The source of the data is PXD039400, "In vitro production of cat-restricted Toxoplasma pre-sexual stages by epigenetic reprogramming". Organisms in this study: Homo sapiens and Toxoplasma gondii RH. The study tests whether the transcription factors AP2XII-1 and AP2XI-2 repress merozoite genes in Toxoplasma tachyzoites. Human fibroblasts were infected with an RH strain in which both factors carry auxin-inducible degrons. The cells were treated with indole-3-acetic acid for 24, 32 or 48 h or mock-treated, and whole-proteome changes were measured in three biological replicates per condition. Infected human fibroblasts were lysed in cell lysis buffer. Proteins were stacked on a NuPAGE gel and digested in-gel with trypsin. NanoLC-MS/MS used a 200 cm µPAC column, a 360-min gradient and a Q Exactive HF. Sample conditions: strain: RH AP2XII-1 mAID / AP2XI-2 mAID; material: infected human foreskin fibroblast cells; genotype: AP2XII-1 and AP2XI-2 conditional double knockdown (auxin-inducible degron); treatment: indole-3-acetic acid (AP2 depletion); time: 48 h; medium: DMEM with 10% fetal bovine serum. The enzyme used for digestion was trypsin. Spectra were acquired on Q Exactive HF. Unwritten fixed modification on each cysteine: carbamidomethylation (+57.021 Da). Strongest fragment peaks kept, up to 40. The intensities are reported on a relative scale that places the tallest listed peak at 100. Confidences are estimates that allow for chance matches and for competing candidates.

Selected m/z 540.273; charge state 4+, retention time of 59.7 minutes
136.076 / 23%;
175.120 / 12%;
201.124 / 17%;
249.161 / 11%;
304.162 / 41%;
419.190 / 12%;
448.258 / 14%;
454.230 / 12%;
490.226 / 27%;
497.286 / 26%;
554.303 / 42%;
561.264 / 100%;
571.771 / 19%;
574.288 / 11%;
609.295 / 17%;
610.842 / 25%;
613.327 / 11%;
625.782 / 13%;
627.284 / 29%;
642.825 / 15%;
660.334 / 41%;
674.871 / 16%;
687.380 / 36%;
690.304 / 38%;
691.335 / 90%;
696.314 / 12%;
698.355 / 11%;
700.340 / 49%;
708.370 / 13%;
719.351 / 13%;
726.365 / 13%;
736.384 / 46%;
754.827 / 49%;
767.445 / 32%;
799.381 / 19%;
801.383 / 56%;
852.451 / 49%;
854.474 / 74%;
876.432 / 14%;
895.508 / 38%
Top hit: [-17.0265]-QKPGIAHHPESFSVVAADER - very likely, 90%
Modifications: cyclisation to pyroglutamate on the N-terminus
Molecular formula: C95H144N28O30
Explained intensity: 37%
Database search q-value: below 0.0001
Protein: Rhoptry protein 4 (ROP4, Q5Y808)
Taxon: Toxoplasma gondii
Stretches of unproven order: Q1-H8, P9-S13
Peak annotations:
136.076 / 23% (?);
175.120 / 12% (y1);
201.124 / 17% (?);
249.161 / 11% (?);
304.162 / 41% (y2);
419.190 / 12% (y3);
448.258 / 14% (?);
454.230 / 12% (?);
490.226 / 27% (y4);
497.286 / 26% (?);
554.303 / 42% (?);
561.264 / 100% (y5);
571.771 / 19% (?);
574.288 / 11% (b11-18^2);
609.295 / 17% (?);
610.842 / 25% (?);
613.327 / 11% (?);
625.782 / 13% (?);
627.284 / 29% (?);
642.825 / 15% (?);
660.334 / 41% (y6);
674.871 / 16% (?);
687.380 / 36% (?);
690.304 / 38% (?);
691.335 / 90% (b13-18^2);
696.314 / 12% (?);
698.355 / 11% (?);
700.340 / 49% (b13^2);
708.370 / 13% (?);
719.351 / 13% (?);
726.365 / 13% (?);
736.384 / 46% (?);
754.827 / 49% (?);
767.445 / 32% (?);
799.381 / 19% (?);
801.383 / 56% (?);
852.451 / 49% (b8);
854.474 / 74% (?);
876.432 / 14% (?);
895.508 / 38% (?)